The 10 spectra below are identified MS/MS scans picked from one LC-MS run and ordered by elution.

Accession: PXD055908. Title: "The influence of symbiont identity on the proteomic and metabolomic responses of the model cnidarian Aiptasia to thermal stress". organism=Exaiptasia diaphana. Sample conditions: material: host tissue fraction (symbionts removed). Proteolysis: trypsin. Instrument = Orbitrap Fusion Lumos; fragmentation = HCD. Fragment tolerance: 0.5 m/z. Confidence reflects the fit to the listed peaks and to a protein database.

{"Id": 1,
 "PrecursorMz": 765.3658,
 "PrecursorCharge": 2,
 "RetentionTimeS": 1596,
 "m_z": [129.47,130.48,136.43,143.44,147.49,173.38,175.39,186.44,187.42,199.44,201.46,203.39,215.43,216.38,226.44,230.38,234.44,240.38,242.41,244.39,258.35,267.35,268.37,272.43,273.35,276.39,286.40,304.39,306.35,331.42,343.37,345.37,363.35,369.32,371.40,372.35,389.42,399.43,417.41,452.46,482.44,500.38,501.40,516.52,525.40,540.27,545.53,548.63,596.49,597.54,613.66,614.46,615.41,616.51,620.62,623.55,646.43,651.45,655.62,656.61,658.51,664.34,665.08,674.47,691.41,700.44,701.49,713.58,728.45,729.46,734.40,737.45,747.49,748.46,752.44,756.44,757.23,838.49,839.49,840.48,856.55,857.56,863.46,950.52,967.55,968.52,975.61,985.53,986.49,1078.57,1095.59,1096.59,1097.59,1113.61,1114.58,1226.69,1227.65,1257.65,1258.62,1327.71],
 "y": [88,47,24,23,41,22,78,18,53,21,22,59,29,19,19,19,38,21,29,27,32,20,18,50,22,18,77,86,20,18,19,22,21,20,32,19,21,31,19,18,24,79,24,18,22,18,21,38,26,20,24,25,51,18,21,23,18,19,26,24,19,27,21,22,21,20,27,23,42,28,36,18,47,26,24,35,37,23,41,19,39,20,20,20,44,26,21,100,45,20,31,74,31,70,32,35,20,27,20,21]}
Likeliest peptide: MATLQEQLDHESK - 99%
Fragment ions: y2 at 234.44, y3 at 363.35, y4 at 500.38, y5 at 615.41, y6 at 728.45, y7 at 856.55, y8 at 985.53, y9 at 1113.61, y10 at 1226.69, y11 at 1327.71, b3 at 304.39, b4 at 417.41, b5 at 545.53, b6 at 674.47, y7-H2O at 838.49, b4-H2O at 399.43, a4 at 389.42, a6 at 646.43, precursor-H2O++ at 756.44, y4 13C at 501.40, y5 13C at 616.51, y7 13C at 857.56, y8 13C at 986.49, y9 13C at 1114.58, y10 13C at 1227.65

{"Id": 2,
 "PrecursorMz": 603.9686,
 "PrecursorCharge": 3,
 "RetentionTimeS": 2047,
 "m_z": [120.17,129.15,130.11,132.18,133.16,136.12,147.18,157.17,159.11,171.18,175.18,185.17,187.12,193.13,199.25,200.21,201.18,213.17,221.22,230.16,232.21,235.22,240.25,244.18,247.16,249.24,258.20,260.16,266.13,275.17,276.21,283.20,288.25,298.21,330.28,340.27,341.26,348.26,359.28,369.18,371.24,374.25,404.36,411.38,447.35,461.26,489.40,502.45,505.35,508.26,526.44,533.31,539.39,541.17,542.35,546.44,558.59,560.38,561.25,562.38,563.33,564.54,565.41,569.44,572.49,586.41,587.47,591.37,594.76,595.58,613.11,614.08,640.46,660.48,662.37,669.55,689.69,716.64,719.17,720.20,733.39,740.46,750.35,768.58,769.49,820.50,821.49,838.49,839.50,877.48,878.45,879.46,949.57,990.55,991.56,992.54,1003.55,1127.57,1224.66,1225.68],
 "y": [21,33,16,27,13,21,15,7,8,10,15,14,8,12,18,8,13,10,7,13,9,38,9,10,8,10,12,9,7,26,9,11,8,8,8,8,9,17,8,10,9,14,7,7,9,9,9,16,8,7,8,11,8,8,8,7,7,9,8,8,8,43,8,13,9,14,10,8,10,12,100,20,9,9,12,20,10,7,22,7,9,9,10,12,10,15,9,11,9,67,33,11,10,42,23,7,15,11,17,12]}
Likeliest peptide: NC[Carbamidomethyl]VVLPHIGSAEEQTR - 99%
Fragment ions: y1 at 175.18, y2 at 276.21, y3 at 404.36, y4 at 533.31, y5 at 662.37, y6 at 733.39, y8 at 877.48, y10 at 1127.57, y10++ at 564.54, y11 at 1224.66, y11++ at 613.11, y12++ at 669.55, y13++ at 719.17, b2 at 275.17, b3 at 374.25, b5 at 586.41, b10++ at 539.39, y1-H2O at 157.17, a2 at 247.16, y2-H2O or b2-NH3 at 258.20, b7 or y7 at 820.50, y9 or b9 at 990.55, y8 13C at 878.45, y11 13C at 1225.68

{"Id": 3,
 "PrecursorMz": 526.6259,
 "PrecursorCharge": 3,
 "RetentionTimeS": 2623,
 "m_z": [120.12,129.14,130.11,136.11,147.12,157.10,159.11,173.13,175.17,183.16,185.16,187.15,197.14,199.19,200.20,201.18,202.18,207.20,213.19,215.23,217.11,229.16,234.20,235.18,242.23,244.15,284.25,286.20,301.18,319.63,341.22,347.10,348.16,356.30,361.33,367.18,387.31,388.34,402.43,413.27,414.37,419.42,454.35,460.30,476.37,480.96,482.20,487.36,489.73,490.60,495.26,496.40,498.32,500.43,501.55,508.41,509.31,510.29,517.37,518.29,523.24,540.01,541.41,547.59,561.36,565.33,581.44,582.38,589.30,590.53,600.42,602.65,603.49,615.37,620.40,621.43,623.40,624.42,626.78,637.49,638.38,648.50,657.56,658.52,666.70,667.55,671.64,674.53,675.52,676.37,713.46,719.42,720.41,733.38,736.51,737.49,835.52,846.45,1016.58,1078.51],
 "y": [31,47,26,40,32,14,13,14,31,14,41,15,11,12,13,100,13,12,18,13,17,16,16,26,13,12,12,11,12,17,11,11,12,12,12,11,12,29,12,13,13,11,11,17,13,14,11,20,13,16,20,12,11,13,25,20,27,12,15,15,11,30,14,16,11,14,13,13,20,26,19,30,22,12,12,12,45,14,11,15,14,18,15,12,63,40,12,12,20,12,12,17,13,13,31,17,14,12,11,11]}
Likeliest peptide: DLQQDHQLIVGAIK - 99%
Fragment ions: y1 at 147.12, y4 at 388.34, y5 at 487.36, y7 at 713.46, y10++ at 547.59, y12++ at 675.52, b2 at 229.16, y1-H2O at 129.14, y2-H2O at 242.23, a2 at 201.18, b8++ or y9++ at 489.73, y6 or b5 at 600.42

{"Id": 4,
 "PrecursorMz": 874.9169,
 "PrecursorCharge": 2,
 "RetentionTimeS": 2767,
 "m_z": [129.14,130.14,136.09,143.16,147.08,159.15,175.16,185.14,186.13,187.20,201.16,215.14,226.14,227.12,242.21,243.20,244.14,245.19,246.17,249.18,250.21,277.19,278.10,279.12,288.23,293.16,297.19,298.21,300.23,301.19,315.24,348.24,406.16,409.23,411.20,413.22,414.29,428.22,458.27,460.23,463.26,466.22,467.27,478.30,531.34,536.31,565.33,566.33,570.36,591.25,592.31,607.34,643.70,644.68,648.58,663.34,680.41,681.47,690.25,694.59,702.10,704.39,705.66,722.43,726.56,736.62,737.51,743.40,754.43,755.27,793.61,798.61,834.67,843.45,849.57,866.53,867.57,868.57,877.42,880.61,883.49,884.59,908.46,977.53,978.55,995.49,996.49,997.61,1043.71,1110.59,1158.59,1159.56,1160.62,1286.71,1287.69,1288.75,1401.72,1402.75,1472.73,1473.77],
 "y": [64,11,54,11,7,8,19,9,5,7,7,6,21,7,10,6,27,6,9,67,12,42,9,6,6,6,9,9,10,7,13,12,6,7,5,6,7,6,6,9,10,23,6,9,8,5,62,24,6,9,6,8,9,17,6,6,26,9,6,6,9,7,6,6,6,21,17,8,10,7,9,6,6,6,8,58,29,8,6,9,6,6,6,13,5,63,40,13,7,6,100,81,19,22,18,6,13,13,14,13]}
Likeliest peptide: YLADKYEWDVGYAR - 99%
Fragment ions: y1 at 175.16, y2 at 246.17, y3 at 409.23, y4 at 466.22, y5 at 565.33, y6 at 680.41, y8 at 995.49, y9 at 1158.59, y10 at 1286.71, y11 at 1401.72, y12 at 1472.73, y13++ at 793.61, b2 at 277.19, b3 at 348.24, b4 at 463.26, b5 at 591.25, b6 at 754.43, b7 at 883.49, y6-NH3 at 663.34, y8-H2O at 977.53, a2 at 249.18, a6 at 726.56, imm(W) at 159.15, y4 13C at 467.27, y5 13C at 566.33, y6 13C at 681.47, y8 13C at 996.49, y9 13C at 1159.56, y10 13C at 1287.69, y11 13C at 1402.75, y12 13C at 1473.77

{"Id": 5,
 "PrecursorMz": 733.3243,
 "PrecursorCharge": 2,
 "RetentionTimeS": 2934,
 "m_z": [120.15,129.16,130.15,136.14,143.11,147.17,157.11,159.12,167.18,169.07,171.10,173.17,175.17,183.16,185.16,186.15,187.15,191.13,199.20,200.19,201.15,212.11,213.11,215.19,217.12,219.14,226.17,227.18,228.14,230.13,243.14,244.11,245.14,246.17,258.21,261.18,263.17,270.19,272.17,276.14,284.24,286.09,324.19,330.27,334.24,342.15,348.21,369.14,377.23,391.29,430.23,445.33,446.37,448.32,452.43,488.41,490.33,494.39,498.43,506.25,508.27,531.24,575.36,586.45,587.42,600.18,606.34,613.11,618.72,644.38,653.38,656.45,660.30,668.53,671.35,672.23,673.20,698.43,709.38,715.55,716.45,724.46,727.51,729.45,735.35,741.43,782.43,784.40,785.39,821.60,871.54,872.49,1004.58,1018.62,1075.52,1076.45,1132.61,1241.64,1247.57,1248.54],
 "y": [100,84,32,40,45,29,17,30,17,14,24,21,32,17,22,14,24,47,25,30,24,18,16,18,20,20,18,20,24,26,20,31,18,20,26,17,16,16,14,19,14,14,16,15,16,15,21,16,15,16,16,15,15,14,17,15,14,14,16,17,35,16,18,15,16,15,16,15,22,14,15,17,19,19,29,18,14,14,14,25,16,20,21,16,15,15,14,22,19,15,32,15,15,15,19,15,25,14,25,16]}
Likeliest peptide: AFDGGFSLYC[Carbamidomethyl]SNK - 99%
Fragment ions: y1 at 147.17, y2 at 261.18, y3 at 348.21, y4 at 508.27, y5 at 671.35, y6 at 784.40, y7 at 871.54, y8 at 1018.62, y9 at 1075.52, y10 at 1132.61, y11 at 1247.57, b2 at 219.14, b3 at 334.24, b4 at 391.29, b5 at 448.32, y1-H2O at 129.16, y3-H2O at 330.27, b5-H2O at 430.23, a2 at 191.13, precursor-H2O++ at 724.46, imm(F) at 120.15, imm(Y) at 136.14, y7 13C at 872.49, y9 13C at 1076.45, y11 13C at 1248.54

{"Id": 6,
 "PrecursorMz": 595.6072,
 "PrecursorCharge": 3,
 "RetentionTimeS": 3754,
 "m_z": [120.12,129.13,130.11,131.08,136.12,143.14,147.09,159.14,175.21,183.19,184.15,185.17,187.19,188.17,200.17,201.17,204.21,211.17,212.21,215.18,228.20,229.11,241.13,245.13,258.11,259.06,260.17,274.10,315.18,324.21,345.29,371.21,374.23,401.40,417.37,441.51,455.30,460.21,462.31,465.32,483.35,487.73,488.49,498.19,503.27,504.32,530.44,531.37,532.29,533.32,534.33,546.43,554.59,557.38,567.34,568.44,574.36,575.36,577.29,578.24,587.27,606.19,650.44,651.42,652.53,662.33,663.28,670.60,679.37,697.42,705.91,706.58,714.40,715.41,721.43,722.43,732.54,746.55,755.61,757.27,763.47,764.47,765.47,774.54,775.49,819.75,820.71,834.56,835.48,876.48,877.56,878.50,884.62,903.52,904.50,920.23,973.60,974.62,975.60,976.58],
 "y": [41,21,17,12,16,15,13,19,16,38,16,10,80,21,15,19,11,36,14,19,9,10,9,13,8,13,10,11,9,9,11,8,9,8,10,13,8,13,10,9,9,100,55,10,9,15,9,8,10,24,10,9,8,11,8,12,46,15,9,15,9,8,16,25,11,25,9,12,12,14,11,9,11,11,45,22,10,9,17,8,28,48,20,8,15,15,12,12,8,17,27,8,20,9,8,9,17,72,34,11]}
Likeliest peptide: SADEEFASNLFNDAVR - 90%
Fragment ions: y1 at 175.21, y3 at 345.29, y4 at 460.21, y5 at 574.36, y6 at 721.43, y7 at 834.56, b2 at 159.14, b5 at 532.29, b6 at 679.37, b3 or y2 at 274.10, imm(F) at 120.12, y5 13C at 575.36, y6 13C at 722.43

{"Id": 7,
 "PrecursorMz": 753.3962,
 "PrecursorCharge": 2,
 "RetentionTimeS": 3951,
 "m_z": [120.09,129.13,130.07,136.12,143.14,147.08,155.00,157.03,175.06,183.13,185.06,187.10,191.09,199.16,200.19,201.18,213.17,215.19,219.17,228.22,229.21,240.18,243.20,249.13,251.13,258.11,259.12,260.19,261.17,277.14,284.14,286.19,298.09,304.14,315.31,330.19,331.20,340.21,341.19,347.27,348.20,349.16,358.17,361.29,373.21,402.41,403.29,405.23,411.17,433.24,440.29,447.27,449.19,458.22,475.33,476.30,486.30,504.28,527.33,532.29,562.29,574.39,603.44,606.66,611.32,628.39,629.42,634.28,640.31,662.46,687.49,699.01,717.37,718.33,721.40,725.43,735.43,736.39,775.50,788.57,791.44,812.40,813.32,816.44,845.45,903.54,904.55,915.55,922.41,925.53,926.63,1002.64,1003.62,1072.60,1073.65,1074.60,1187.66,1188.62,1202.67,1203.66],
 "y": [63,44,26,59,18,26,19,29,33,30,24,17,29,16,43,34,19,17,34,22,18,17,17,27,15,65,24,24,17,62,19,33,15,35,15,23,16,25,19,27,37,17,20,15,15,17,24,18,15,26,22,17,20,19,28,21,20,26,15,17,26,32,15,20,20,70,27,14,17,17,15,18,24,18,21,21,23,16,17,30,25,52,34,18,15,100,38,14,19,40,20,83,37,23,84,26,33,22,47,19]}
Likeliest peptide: GVM[Oxidation]EAVDTIVQSLK - 99%
Fragment ions: y1 at 147.08, y2 at 260.19, y3 at 347.27, y4 at 475.33, y5 at 574.39, y6 at 687.49, y7 at 788.57, y8 at 903.54, y9 at 1002.64, y10 at 1073.65, y11 at 1202.67, b2 at 157.03, b3 at 304.14, b4 at 433.24, b5 at 504.28, b6 at 603.44, y2-NH3 at 243.20, y3-NH3 at 330.19, b3-H2O at 286.19, b5-H2O at 486.30, a2 at 129.13, a4 at 405.23, y8 13C at 904.55, y9 13C at 1003.62, y10 13C at 1074.60, y11 13C at 1203.66

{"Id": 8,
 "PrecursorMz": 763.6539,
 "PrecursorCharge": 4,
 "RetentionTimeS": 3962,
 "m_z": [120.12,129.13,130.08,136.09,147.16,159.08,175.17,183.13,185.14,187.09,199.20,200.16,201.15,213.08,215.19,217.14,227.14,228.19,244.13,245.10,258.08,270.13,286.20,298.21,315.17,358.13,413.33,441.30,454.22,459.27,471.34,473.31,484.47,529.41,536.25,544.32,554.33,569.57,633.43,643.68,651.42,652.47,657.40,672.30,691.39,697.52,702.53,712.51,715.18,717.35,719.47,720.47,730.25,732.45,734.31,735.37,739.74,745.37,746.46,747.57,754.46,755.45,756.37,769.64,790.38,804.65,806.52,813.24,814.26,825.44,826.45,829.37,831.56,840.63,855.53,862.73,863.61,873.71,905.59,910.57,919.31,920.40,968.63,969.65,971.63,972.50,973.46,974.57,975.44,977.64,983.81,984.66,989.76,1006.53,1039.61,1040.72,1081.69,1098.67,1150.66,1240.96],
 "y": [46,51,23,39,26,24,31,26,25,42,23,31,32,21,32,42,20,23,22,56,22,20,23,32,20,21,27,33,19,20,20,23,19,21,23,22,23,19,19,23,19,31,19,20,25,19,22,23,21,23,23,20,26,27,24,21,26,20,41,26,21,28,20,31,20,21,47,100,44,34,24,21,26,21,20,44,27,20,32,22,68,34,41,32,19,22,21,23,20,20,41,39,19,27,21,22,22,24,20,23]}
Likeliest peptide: DEITLDGNDLELVSNSAALIHQSTLVKR - 99%
Fragment ions: y1 at 175.17, y7 at 831.56, y8 at 968.63, y9 at 1081.69, y14++ at 769.64, y15++ at 813.24, y16++ at 862.73, y17++ at 919.31, y18++ at 983.81, y23++ at 1240.96, b2 at 245.10, b3 at 358.13, b4 at 459.27, y2-NH3 at 286.20, b2-H2O at 227.14, b5-H2O at 554.33, a2 at 217.14, y8 13C at 969.65

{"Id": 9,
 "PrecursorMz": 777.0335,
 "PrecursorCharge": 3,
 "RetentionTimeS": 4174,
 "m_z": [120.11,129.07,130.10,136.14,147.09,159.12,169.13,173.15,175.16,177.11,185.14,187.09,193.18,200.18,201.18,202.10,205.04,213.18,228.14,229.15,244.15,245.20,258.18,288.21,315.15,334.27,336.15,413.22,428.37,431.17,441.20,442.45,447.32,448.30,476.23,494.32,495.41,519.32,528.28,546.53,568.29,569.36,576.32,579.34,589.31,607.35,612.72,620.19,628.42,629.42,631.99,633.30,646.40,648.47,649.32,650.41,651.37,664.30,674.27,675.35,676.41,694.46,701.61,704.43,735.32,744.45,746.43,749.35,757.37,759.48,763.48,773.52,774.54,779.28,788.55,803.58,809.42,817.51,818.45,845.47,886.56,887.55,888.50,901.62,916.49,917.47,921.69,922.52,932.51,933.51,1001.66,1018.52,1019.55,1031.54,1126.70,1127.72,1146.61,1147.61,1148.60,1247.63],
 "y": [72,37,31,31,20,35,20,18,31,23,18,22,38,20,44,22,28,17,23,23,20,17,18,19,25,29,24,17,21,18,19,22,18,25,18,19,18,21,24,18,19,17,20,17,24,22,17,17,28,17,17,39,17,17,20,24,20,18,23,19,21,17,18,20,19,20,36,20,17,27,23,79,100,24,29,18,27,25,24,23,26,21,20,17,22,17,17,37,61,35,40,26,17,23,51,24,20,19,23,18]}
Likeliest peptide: EHNIISDLC[Carbamidomethyl]TDVDALNAC[Carbamidomethyl]LR - 99%
Fragment ions: y1 at 175.16, y2 at 288.21, y3 at 448.30, y4 at 519.32, y5 at 633.30, y6 at 746.43, y7 at 817.51, y8 at 932.51, y9 at 1031.54, y10 at 1146.61, y11 at 1247.63, y12++ at 704.43, b4 at 494.32, b5 at 607.35, b6 at 694.46, b7 at 809.42, b8 at 922.52, b4-H2O at 476.23, b5-H2O at 589.31, b6-H2O at 676.41, a5 at 579.34, y8 13C at 933.51, y10 13C at 1147.61

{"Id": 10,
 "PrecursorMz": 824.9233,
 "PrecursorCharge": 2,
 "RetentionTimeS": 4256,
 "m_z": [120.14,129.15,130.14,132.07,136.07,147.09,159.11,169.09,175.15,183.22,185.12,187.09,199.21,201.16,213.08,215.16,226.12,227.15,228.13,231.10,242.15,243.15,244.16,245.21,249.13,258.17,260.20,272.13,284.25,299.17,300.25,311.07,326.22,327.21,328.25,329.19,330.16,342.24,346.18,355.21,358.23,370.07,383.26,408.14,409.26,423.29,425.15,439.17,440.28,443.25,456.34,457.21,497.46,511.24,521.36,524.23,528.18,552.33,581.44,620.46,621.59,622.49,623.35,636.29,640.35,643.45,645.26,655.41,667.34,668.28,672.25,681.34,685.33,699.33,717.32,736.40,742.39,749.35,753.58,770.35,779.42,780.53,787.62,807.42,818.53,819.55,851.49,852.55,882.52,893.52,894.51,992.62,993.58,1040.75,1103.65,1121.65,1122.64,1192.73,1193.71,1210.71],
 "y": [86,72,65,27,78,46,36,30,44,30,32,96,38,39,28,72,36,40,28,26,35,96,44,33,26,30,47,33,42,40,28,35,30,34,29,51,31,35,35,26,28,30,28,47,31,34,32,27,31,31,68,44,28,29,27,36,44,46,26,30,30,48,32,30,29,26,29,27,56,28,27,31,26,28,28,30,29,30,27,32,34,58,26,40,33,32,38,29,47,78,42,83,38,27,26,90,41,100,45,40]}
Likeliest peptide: DVNQAEVLLDEYIK - 99%
Fragment ions: y1 at 147.09, y2 at 260.20, y3 at 423.29, y4 at 552.33, y5 at 667.34, y6 at 780.53, y7 at 893.52, y8 at 992.62, y9 at 1121.65, y10 at 1192.73, b2 at 215.16, b3 at 329.19, b5 at 528.18, y1-H2O at 129.15, y9-H2O at 1103.65, b4-H2O at 439.17, b5-NH3 at 511.24, b6-NH3 at 640.35, b8-H2O at 851.49, a2 at 187.09, imm(Y) at 136.07, y5 13C at 668.28, y7 13C at 894.51, y8 13C at 993.58, y9 13C at 1122.64, y10 13C at 1193.71